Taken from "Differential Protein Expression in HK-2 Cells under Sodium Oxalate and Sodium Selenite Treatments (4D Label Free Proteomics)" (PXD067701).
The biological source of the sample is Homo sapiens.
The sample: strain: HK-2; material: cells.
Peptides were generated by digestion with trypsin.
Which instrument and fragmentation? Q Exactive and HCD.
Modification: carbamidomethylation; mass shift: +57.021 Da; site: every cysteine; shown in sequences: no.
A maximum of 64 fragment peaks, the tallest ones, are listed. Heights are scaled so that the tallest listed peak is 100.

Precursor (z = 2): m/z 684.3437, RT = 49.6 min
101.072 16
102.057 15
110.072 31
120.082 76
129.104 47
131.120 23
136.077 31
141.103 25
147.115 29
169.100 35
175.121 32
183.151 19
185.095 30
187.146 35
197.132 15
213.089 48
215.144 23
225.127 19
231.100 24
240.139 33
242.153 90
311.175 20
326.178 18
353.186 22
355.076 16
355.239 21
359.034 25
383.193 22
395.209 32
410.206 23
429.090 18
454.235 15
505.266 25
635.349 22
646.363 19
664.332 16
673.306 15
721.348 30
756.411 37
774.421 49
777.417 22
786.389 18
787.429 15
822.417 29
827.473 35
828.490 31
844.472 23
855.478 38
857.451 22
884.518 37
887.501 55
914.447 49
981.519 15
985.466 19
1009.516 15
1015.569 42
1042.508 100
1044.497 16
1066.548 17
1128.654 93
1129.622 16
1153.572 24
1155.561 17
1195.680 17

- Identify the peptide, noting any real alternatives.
  DPIGAGALYDYGR
Est. probability: 99%

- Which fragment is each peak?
    136.077 imm Y
  175.121 y1+
  185.095 a2+
  213.089 b2+
  242.153 internal IGA
  326.178 b3+
  383.193 b4+
  395.209 y3+
  454.235 b5+
  673.306 y5+
  786.389 y6+
  914.447 y8+
  1042.508 y10+

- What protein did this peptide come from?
  NADH-ubiquinone oxidoreductase chain 6 (MT-ND6, P03923), residues 138 to 150.

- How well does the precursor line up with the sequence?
  The mass error is +15.4 ppm, as the calculated m/z is 684.3331.